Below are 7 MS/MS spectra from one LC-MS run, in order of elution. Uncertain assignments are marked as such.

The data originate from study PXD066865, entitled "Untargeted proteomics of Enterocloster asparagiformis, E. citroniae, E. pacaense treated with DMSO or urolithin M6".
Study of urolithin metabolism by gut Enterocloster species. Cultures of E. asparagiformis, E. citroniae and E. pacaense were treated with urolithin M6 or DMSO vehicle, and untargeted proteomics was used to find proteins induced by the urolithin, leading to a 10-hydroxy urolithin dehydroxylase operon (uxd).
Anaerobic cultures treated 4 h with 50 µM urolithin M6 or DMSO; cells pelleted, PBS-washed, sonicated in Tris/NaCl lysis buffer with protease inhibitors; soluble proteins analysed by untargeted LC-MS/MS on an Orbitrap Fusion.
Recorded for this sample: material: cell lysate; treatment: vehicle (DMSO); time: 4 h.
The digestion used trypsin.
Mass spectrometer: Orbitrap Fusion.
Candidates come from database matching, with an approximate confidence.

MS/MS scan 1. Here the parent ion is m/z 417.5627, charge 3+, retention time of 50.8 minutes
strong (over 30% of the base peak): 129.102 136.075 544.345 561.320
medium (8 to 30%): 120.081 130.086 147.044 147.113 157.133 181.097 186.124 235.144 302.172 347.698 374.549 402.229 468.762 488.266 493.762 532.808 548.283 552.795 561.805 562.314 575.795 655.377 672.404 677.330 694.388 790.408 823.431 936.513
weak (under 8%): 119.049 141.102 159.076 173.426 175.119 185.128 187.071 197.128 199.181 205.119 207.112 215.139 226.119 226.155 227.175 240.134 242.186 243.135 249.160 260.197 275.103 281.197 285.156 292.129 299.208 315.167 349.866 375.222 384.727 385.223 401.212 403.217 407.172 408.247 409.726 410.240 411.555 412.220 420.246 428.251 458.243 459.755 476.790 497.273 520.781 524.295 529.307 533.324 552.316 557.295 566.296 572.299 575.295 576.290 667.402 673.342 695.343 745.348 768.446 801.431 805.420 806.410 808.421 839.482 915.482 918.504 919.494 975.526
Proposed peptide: no confident match

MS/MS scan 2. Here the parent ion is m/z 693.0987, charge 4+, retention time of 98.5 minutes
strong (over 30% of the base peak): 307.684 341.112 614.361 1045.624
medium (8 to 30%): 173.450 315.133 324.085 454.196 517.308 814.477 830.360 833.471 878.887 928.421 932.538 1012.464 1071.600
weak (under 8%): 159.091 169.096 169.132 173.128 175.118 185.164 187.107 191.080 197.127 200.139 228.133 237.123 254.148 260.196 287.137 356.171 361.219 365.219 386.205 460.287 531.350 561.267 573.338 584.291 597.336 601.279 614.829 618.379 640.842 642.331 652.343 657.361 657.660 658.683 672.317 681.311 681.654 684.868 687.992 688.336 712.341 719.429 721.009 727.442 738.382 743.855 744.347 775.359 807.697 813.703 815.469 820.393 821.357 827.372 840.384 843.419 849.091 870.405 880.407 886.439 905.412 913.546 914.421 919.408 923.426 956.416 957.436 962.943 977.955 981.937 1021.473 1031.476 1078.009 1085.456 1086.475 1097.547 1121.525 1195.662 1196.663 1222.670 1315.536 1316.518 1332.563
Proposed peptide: AFHLDQDEETEKSEPVVSLPGVVSR at M+1
Estimated probability: 99%
Monoisotopic mass: 2767.3665 Da | Share of listed intensity explained: 48% | Protein's organism: [Clostridium] asparagiforme
Assigned peaks:
- 175.12: y1
- 361.22: y3
- 460.29: y4
- 517.31: y5
- 614.36: y6
- 307.68: y6^2
- 727.44: y7
- 814.48: y8
- 913.55: y9
- 356.17: b3
- 712.34: b6
- 827.37: b7
- 956.42: b8
- 1085.46: b9
- 1315.54: b11
- 830.36: b14^2
- 878.89: b15^2
- 928.42: b16^2
- 977.96: b17^2
- 1021.47: b18^2
- 681.31: b18^3
- 1078.01: b19^2
- 597.34: y6-NH3
- 821.36: b14-H2O^2
- 919.41: b16-H2O^2
- 1012.46: b18-H2O^2
- 169.10: internal VS-H2O
- 169.13: internal PV-CO
- 187.11: internal VS
- 197.13: internal PV
- 254.15: internal PGV

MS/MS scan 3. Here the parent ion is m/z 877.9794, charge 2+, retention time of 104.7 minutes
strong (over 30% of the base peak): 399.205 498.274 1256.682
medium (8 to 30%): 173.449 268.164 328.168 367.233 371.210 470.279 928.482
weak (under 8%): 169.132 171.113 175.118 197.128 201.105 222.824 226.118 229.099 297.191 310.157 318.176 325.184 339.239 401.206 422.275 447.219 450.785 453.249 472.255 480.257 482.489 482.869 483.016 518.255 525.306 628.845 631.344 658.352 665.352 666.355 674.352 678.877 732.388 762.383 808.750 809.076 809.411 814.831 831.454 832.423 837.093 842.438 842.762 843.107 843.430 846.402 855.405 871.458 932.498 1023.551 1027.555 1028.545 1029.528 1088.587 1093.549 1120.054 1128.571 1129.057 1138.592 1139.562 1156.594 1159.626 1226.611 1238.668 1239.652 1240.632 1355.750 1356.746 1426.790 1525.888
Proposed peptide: MPVAVPAGVTVTIAEGNK at M+1
Estimated probability: 99%
Monoisotopic mass: 1752.9444 Da | Share of listed intensity explained: 71%
Assigned peaks:
- 318.18: y3
- 447.22: y4
- 518.26: y5
- 631.34: y6
- 732.39: y7
- 831.45: y8
- 932.50: y9
- 1088.59: y11
- 1159.63: y12
- 1256.68: y13
- 628.85: y13^2
- 1355.75: y14
- 1426.79: y15
- 229.10: b2
- 328.17: b3
- 399.21: b4
- 498.27: b5
- 666.36: b7
- 1238.67: y13-H2O
- 1239.65: y13-NH3
- 310.16: b3-H2O
- 480.26: b5-H2O
- 201.11: a2
- 371.21: a4
- 470.28: a5
- 169.13: internal PV-CO
- 171.11: internal VA
- 197.13: internal PV
- 226.12: internal PAG
- 268.16: internal PVA
- 325.18: internal VPAG
- 367.23: internal PVAV
- 525.31: internal PAGVTV
- 1356.75: y14 isotope

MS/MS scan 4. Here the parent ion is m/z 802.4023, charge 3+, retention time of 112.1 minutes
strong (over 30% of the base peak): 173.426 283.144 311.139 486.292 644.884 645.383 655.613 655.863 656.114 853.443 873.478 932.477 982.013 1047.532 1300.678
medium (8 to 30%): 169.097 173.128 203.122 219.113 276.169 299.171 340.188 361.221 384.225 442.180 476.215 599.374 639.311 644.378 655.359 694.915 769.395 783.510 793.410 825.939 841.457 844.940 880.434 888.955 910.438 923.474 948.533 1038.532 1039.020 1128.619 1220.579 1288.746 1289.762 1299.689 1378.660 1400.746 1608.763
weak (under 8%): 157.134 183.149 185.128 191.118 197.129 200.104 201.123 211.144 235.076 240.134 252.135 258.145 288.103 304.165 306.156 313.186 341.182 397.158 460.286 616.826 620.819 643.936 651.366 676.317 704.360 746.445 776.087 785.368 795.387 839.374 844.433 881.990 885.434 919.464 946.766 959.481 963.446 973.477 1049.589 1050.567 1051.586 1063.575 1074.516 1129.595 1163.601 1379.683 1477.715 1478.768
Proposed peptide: FYMVSAPAHTSYTTTFIPIEK at M+1
Estimated probability: 99%
Monoisotopic mass: 2403.1821 Da | Share of listed intensity explained: 42% | Protein's organism: [Clostridium] asparagiforme
Assigned peaks:
- 486.29: y4
- 599.37: y5
- 746.45: y6
- 948.53: y8
- 1049.59: y9
- 1299.69: y11
- 769.40: y13^2
- 853.44: y15^2
- 888.96: y16^2
- 932.48: y17^2
- 982.01: y18^2
- 1047.53: y19^2
- 311.14: b2
- 442.18: b3
- 258.15: y2-H2O
- 844.43: y15-H2O^2
- 923.47: y17-H2O^2
- 1038.53: y19-H2O^2
- 1039.02: y19-NH3^2
- 283.14: a2
- 169.10: internal AP
- 183.15: internal IP-CO
- 211.14: internal IP
- 240.13: internal APA
- 306.16: internal PAH
- 340.19: internal PIE
- 844.94: y15-H2O^2 isotope

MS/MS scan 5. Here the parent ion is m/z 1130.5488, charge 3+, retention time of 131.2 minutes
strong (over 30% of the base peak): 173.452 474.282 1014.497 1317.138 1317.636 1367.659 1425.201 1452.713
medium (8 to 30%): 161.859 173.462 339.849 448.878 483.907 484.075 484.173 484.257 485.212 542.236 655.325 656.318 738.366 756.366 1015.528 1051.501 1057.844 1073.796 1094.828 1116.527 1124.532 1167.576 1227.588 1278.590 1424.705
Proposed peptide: AFEHGITPIVC[+58.0055]C[+58.0055]GESLTQREQGITIDWIR at M+1
Estimated probability: 60%
Assigned peaks:
- 474.28: y3
- 1317.14: y22^2
- 1367.66: y23^2
- 1452.71: y25^2
- 1014.50: y26^3
- 485.21: b4
- 542.24: b5
- 655.33: b6
- 756.37: b7
- 1124.53: precursor-NH3^3
- 1317.64: y22^2 isotope

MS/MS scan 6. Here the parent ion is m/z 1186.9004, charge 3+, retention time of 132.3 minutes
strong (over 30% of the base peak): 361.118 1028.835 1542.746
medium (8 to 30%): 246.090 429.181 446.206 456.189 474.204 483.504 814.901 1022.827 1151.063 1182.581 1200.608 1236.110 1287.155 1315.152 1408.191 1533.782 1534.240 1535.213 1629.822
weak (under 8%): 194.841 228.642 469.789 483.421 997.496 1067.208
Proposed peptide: MNDIPGDWGTAVNVQTMVFGNKGETSGTGVAFTR at M+1
Estimated probability: 90%
Monoisotopic mass: 3556.6715 Da | Share of listed intensity explained: 69%
Assigned peaks:
- 1182.58: y12
- 814.90: y16^2
- 1151.06: y22^2
- 1200.61: y23^2
- 1236.11: y24^2
- 1315.15: y26^2
- 1408.19: y27^2
- 1542.75: y30^2
- 246.09: b2
- 361.12: b3
- 474.20: b4
- 1534.24: y30-NH3^2
- 456.19: b4-H2O
- 446.21: a4

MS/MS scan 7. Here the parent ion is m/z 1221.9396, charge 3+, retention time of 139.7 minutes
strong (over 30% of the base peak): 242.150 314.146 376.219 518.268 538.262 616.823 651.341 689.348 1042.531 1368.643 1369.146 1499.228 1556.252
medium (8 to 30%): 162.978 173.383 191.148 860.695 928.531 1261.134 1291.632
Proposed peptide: IQNAGAIFIGEYSSEPLGDYFAGPNHILPTN[Deamidated]GTAK
Estimated probability: 60%
Assigned peaks:
- 376.22: y4
- 689.35: y7
- 1042.53: y20^2
- 1368.64: y26^2
- 242.15: b2
- 928.53: b9
- 538.26: b6-NH3
- 651.34: b7-NH3
- 314.15: internal QNA
- 1369.15: y26^2 isotope